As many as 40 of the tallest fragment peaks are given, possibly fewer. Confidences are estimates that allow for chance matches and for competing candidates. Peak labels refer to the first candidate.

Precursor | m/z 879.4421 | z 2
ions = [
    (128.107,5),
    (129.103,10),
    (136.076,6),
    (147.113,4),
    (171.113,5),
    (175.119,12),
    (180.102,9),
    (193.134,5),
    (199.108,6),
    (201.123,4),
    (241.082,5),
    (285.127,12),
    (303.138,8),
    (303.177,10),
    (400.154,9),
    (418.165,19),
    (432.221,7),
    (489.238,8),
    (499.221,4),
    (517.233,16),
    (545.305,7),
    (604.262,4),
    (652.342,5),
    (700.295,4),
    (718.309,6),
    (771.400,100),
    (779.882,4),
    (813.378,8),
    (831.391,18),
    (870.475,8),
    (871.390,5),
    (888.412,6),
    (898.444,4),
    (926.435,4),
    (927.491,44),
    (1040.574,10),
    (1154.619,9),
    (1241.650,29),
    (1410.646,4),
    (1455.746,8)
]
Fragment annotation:
128.107 a1
171.113 internal LG
175.119 y1
285.127 b2-H2O
303.138 b2
303.177 y2
400.154 b3-H2O
418.165 b3
432.221 y3
489.238 a4
499.221 b4-H2O
517.233 b4
545.305 y4
604.262 b5
700.295 b6-H2O
718.309 b6
771.400 y6
813.378 b7-H2O
831.391 b7
870.475 y7
871.390 b8-NH3
888.412 b8
927.491 y8
1040.574 y9
1154.619 y10
1241.650 y11
1455.746 y13
Sequence: [Acetyl]-LM[Oxidation]DVSNLGVPEIEQR
Est. probability: 0.85
Next best: none
Formula: C74H124N20O27S
Precursor mass error: +1.8 ppm
Bond coverage: 12 of 14
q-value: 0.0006
Protein match: Spectrin alpha chain (alpha-Spec, P13395)
Protein positions: 1778-1792

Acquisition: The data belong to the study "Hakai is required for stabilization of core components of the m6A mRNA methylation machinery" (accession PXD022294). Organism of origin: Drosophila melanogaster. Experimental condition: strain: S2R+; material: cells; genotype: control knockdown (lacZ dsRNA). Enzymatic digestion was performed using trypsin. Measured on Q Exactive Plus (HCD).